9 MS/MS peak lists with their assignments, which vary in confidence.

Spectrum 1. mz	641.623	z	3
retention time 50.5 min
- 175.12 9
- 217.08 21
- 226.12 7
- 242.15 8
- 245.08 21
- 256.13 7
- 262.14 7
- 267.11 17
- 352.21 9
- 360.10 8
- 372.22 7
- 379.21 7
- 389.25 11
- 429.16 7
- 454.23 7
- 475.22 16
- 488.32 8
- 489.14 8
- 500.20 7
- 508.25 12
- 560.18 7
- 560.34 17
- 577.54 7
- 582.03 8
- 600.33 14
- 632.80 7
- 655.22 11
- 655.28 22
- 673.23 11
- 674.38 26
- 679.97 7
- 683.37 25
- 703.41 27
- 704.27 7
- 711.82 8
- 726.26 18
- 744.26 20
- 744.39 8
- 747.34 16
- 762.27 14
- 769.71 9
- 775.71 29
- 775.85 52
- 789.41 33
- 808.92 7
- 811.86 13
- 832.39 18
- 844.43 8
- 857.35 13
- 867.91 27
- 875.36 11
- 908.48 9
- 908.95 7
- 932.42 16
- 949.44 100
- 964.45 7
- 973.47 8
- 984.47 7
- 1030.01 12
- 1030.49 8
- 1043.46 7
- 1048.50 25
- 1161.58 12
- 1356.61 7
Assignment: DEDETTALVC(cam)DNGSGLVK
Posterior probability: 0.99
Lower-ranked matches: -
PTMs: carbamidomethylation on C10
Matched intensity: 39%
Backbone bonds with an ion: 9 of 17
Protein: Actin, alpha skeletal muscle (Acta1, P68134)
Organism: Mus musculus
Labelled peaks: 217.08: a2, 245.08: b2, 360.10: b3, 475.22: y9^2, 489.14: b4, 560.34: y6, 673.23: b6-H2O, 674.38: y7, 744.26: b7-H2O, 762.27: b7, 789.41: y8, 857.35: b8-H2O, 875.36: b8, 949.44: y9, 1030.49: y10-H2O, 1048.50: y10, 1161.58: y11

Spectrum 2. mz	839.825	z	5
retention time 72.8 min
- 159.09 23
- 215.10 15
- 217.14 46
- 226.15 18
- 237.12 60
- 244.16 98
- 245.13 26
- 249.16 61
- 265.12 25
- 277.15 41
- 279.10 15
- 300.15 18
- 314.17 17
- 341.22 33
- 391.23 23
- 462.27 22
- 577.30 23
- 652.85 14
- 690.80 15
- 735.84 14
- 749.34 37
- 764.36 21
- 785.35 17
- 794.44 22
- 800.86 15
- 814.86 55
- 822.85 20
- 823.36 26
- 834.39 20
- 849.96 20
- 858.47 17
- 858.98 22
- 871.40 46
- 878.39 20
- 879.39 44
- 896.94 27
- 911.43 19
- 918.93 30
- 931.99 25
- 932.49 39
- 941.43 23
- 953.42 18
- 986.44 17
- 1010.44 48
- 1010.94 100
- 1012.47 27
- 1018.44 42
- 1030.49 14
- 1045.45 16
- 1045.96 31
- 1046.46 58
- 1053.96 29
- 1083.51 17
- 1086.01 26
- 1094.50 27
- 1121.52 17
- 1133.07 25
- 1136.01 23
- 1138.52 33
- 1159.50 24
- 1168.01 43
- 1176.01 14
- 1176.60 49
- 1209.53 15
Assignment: MLLADQGQSWKEEVVTIDTWM(ox)QGLLKPTC(cam)LYGQLPK with an M+2 precursor
Posterior probability: 0.55
Lower-ranked matches: -
Labelled peaks: 159.09: immonium W, 217.14: a2, 226.15: y2-H2O, 244.16: y2, 245.13: b2, 652.85: y11^2, 794.44: y14^2, 849.96: y15-NH3^2, 858.47: y15^2, 858.98: y15^2 iso1, 931.99: y16^2, 932.49: y16^2 iso1, 1133.07: y19^2, 1176.60: y10

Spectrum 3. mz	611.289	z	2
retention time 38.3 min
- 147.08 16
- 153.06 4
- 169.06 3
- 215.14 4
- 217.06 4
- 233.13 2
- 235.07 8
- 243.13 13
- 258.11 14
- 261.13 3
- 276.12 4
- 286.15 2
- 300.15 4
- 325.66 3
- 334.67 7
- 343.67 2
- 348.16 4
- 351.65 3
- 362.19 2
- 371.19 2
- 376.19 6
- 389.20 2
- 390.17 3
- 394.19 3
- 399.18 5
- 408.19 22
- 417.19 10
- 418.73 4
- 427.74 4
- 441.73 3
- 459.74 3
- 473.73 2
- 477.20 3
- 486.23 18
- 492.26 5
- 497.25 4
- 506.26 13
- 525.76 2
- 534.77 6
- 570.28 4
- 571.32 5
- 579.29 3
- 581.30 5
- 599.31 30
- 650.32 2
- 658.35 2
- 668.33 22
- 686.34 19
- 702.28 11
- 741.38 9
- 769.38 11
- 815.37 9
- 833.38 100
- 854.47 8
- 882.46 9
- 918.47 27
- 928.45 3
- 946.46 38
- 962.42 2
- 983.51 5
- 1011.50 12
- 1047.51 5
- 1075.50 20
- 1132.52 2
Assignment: ERAEISM(ox)LEGA
Posterior probability: 0.99
Lower-ranked matches: -
PTMs: oxidation on M7
Matched intensity: 81%
Backbone bonds with an ion: 8 of 10
Protein: Glutathione S-transferase class-mu 26 kDa isozyme (P08515)
Organism: Schistosoma japonicum
Labelled peaks: 147.08: y2, 215.14: int EI-CO, 217.06: int SM(ox)-H2O, 233.13: int M(ox)L-CO, 235.07: int SM(ox), 243.13: int EI, 258.11: y3-H2O, 261.13: int M(ox)L, 276.12: y3, 286.15: b2, 300.15: int LEG, 334.67: b6-H2O^2, 343.67: b6^2, 348.16: int ISM(ox), 371.19: y4-H2O, 389.20: y4, 390.17: int M(ox)LE, 408.19: b7-H2O^2, 417.19: b7^2, 473.73: b8^2, 477.20: int EISM(ox), 486.23: b4, 571.32: a5, 579.29: parent-CH4SO^2, 581.30: b5-H2O, 599.31: b5, 658.35: a6, 668.33: b6-H2O, 686.34: b6, 769.38: b7-CH4SO, 815.37: b7-H2O, 833.38: b7, 882.46: b8-CH4SO, 918.47: a8, 928.45: b8-H2O, 946.46: b8, 1011.50: b9-CH4SO, 1047.51: a9, 1075.50: b9, 1132.52: b10

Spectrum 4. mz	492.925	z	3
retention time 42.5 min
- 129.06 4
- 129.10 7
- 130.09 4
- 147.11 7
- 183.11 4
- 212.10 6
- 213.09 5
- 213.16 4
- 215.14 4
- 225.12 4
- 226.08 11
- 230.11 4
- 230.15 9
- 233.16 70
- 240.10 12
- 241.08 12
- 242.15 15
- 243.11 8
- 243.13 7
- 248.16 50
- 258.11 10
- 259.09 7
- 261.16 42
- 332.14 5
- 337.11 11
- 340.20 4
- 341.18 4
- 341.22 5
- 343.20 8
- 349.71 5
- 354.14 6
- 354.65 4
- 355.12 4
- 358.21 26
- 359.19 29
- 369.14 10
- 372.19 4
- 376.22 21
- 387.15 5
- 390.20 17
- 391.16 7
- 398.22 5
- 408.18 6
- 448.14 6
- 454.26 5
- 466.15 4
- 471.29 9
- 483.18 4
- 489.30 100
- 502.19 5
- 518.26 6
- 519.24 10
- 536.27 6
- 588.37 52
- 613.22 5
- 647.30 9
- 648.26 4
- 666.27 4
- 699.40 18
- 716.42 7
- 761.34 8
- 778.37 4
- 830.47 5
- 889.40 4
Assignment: FLEQQ(deam)NQVLQTK
Posterior probability: 0.55
Lower-ranked matches: FLEQ(deam)QNQVLQTK [0.40]
The site of the modification is ambiguous.
Labelled peaks, taking the likeliest candidate: 129.10: y1-H2O, 130.09: y1-NH3, 147.11: y1, 212.10: int QT-H2O, 213.16: int VL, 215.14: int LE-CO, 225.12: int LE-H2O, 230.11: int QT, 230.15: y2-H2O, 233.16: a2, 240.10: int EQ-H2O, 242.15: int LQ, 243.11: int NQ, 243.13: int LE, 248.16: y2, 258.11: int EQ, 261.16: b2, 341.22: int QVL, 343.20: int LQT, 349.71: y6-H2O^2, 358.21: y3-H2O, 359.19: y3-NH3, 369.14: int EQQ(deam)-H2O, 372.19: b3-H2O, 376.22: y3, 387.15: int EQQ(deam), 390.20: b3, 471.29: y4-H2O, 489.30: y4, 518.26: b4, 588.37: y5, 647.30: b5, 699.40: y6-NH3, 716.42: y6, 761.34: b6, 830.47: y7, 889.40: b7

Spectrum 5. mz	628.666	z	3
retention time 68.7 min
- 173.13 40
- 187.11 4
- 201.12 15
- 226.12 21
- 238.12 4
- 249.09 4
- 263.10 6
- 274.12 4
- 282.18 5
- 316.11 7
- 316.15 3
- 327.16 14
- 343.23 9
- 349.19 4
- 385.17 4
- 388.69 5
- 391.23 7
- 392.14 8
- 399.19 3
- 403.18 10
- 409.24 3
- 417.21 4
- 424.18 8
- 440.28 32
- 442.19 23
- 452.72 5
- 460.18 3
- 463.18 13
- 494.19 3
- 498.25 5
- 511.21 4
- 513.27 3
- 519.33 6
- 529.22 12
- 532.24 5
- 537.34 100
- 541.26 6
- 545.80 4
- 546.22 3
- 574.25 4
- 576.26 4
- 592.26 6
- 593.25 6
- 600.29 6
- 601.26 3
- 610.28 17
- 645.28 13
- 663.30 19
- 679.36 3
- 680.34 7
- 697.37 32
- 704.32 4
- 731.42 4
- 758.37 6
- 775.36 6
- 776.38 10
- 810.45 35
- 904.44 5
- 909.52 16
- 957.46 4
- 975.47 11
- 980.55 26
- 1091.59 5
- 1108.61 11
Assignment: TVFDEAIQAVLC(cam)PPPVK
Posterior probability: 0.75
Lower-ranked matches: -
Labelled peaks: 173.13: a2, 201.12: b2, 263.10: int FD, 274.12: int LC(cam), 316.11: int DEA, 343.23: y3, 349.19: y6^2, 391.23: int PPPV, 392.14: int FDE, 440.28: y4, 463.18: int FDEA, 537.34: y5, 574.25: b5-H2O, 592.26: b5, 645.28: b6-H2O, 663.30: b6, 680.34: y6-NH3, 697.37: y6, 758.37: b7-H2O, 776.38: b7, 810.45: y7, 904.44: b8, 909.52: y8, 957.46: b9-H2O, 975.47: b9, 980.55: y9, 1091.59: y10-NH3, 1108.61: y10

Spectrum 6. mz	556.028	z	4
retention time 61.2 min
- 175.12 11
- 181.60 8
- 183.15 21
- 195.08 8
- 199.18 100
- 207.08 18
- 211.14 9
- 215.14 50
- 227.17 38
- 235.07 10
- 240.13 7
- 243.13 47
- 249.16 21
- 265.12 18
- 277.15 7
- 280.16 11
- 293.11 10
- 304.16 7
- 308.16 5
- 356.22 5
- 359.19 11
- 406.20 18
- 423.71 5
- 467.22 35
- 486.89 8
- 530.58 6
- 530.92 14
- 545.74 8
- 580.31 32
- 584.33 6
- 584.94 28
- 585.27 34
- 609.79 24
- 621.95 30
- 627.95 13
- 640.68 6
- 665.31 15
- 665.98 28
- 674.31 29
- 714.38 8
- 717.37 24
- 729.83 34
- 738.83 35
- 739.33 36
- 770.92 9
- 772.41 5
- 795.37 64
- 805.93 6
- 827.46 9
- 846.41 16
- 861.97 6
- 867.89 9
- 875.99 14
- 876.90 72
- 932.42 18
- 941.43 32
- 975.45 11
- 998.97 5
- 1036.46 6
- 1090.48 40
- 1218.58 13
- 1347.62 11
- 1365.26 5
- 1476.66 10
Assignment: LLLEYLEEKDEEHLYER
Posterior probability: 0.75
Lower-ranked matches: -
Labelled peaks: 175.12: y1, 199.18: a2, 215.14: int LE-CO, 227.17: b2, 243.13: int LE, 249.16: int YL-CO, 265.12: int EY-CO, 277.15: int YL, 293.11: int EY, 304.16: y2, 356.22: int LLE, 359.19: y5^2, 406.20: int LEY, 423.71: y6^2, 467.22: y3, 530.58: y12^3, 545.74: y8^2, 580.31: y4, 584.94: y13^3, 585.27: y13^3 iso1, 609.79: y9^2, 627.95: y14^3, 665.31: y10-H2O^2, 674.31: y10^2, 717.37: y5, 729.83: y11-H2O^2, 738.83: y11^2, 739.33: y11^2 iso1, 795.37: y12^2, 846.41: y6, 867.89: y13-H2O^2, 876.90: y13^2, 932.42: y14-H2O^2, 941.43: y14^2, 975.45: y7, 1090.48: y8, 1218.58: y9, 1347.62: y10, 1476.66: y11

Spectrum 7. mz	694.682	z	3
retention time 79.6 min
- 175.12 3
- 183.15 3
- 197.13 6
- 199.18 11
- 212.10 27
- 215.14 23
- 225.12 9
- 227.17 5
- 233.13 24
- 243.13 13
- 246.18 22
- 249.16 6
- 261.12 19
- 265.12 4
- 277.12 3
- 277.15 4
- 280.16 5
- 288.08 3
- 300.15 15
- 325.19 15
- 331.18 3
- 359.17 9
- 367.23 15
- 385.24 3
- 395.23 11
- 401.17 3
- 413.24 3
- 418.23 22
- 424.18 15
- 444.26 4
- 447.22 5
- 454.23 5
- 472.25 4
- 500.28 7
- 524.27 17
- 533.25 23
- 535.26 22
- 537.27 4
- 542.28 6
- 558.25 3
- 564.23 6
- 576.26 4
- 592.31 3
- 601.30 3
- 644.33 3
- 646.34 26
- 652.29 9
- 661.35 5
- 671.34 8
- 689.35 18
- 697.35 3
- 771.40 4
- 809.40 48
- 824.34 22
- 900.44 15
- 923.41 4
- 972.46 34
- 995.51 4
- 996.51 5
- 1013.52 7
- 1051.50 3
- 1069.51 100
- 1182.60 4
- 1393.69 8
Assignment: ELGLEFPNLPYYIDGDVK
Posterior probability: 0.99
Lower-ranked matches: -
PTMs: none
Matched intensity: 83%
Backbone bonds with an ion: 13 of 17
Protein: Glutathione S-transferase class-mu 26 kDa isozyme (P08515)
Organism: Schistosoma japonicum
Labelled peaks: 212.10: int PN, 215.14: a2, 225.12: b2-H2O, 233.13: int PY-CO, 243.13: b2, 246.18: y2, 249.16: int YI-CO, 261.12: int PY, 277.12: int EF, 277.15: int YI, 288.08: int DGD, 300.15: b3, 325.19: int PNL, 359.17: int FPN, 385.24: a4, 395.23: b4-H2O, 401.17: int IDGD, 413.24: b4, 418.23: y4, 424.18: int PYY, 447.22: int GLEF, 472.25: int FPNL, 524.27: b5-H2O, 533.25: y5, 535.26: y9^2, 537.27: int LPYY, 542.28: b5, 646.34: y6, 652.29: int PYYID, 661.35: a6, 671.34: b6-H2O, 689.35: b6, 697.35: y12^2, 809.40: y7, 900.44: b8, 972.46: y8, 995.51: b9-H2O, 996.51: b9-H2O iso1, 1013.52: b9, 1051.50: y9-H2O, 1069.51: y9, 1182.60: y10, 1393.69: y12

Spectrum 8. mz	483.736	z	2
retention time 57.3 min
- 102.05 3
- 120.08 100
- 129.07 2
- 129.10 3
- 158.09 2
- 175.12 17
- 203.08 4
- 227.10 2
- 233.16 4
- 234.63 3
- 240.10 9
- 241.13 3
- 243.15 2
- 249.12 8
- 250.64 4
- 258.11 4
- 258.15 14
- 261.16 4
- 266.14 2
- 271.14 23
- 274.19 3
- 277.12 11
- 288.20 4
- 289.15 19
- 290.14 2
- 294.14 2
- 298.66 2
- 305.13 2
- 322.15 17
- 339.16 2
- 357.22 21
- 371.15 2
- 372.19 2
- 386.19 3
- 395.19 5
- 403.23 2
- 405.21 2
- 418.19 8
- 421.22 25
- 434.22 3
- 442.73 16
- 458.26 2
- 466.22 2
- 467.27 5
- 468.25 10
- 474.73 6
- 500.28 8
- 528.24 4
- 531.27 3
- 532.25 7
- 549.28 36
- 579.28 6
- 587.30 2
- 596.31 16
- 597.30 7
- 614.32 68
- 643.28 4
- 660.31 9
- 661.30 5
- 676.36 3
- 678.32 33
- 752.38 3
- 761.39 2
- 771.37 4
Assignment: (fo)-LFEQVM(ox)R
Posterior probability: 0.90
Lower-ranked matches: -
PTMs: formylation on the N-terminus and oxidation on M6
Matched intensity: 75%
Backbone bonds with an ion: 5 of 6
Protein: Myeloperoxidase (Mpo, P11247)
Organism: Mus musculus
Labelled peaks: 102.05: immonium E, 120.08: immonium F, 158.09: y1-NH3, 175.12: y1, 240.10: int EQ-H2O, 249.12: int FE-CO, 258.11: int EQ, 258.15: y2-CH4SO, 261.16: a2, 271.14: b2-H2O, 277.12: int FE, 289.15: b2, 305.13: y2-NH3, 322.15: y2, 357.22: y3-CH4SO, 418.19: b3, 421.22: y3, 474.73: parent-H2O^2, 528.24: b4-H2O, 531.27: y4-H2O, 532.25: y4-NH3, 549.28: y4, 614.32: y5-CH4SO, 660.31: y5-H2O, 678.32: y5, 761.39: y6-CH4SO

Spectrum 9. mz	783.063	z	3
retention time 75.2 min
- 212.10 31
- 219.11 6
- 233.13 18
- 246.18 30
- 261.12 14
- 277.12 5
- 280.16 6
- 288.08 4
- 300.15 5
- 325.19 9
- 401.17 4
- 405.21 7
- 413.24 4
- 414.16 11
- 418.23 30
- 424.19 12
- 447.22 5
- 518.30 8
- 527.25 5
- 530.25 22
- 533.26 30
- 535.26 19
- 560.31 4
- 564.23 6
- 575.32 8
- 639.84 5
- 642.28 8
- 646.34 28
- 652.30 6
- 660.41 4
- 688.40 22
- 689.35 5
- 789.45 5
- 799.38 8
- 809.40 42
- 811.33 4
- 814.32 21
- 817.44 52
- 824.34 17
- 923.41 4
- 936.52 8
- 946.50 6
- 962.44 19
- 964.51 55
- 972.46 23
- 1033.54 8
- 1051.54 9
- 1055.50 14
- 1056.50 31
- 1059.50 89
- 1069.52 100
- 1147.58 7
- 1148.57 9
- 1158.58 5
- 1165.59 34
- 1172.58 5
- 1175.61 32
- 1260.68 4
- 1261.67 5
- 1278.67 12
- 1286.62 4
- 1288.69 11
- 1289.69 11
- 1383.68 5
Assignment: KFELGLEFSNLPYYIDGDVK
Posterior probability: 0.75
Lower-ranked matches: -
Labelled peaks: 233.13: int PY-CO, 246.18: y2, 261.12: int PY, 277.12: int FE, 288.08: int DGD, 300.15: int ELG, 325.19: int NLP, 401.17: int IDGD, 405.21: b3, 413.24: int ELGL, 418.23: y4, 424.19: int PYY, 447.22: int FELG, 518.30: b4, 533.26: y5, 535.26: y9^2, 575.32: b5, 639.84: b11^2, 646.34: y6, 652.30: int PYYID, 660.41: a6, 688.40: b6, 789.45: a7, 809.40: y7, 817.44: b7, 936.52: a8, 946.50: b8-H2O, 964.51: b8, 972.46: y8, 1033.54: b9-H2O, 1051.54: b9, 1069.52: y9, 1147.58: b10-H2O, 1165.59: b10, 1278.67: b11, 1383.68: y12

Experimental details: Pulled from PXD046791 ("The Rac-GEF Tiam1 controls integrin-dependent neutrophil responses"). The sample is from Mus musculus. Experimental condition: material: neutrophils; treatment: fMLP; bait GST-Rac1-G15A; extract: GST-Rac1-G15A pull-down, high-pH reversed-phase fractions. Proteins were subjected to digestion with trypsin. MS instrument: Orbitrap Fusion Lumos | fragmentation: HCD.